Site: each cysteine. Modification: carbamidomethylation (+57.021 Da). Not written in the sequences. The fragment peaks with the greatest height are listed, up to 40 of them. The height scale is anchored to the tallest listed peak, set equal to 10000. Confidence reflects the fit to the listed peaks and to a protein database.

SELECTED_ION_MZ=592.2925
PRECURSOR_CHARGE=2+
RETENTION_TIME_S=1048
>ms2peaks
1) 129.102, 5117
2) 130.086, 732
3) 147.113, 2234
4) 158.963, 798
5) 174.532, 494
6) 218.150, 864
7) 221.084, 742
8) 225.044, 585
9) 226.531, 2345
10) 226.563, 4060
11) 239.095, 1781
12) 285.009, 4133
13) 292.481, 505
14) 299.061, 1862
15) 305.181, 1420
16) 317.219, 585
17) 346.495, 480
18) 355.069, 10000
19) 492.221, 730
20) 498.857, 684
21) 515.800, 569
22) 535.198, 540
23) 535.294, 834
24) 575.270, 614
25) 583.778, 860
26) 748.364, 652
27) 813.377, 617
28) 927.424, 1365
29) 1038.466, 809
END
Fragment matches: 147.113 -> y1, 218.150 -> y2, 305.181 -> y3, 535.294 -> y5, 813.377 -> y7, 927.424 -> y8, 748.364 -> b6, 129.102 -> y1-H2O, 130.086 -> y1-NH3, 1038.466 -> y9-NH3, 583.778 -> precursor-NH3++
Call: KQNYDVMSAK
How sure: 0.99
Molecular formula: C50H82N14O17S; Monoisotopic mass: 1182.5703 Da; Mass error: +0.1 ppm; From protein: ubiquitinyl hydrolase 1 (FOMPIDRAFT_1021193, S8G7M1); Position in protein: 824-833; Stretches of unproven order: K1-Q2, Y4-D5

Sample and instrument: Species: Fomitopsis pinicola. The digestion used trypsin. Data acquired on Orbitrap Exploris 480.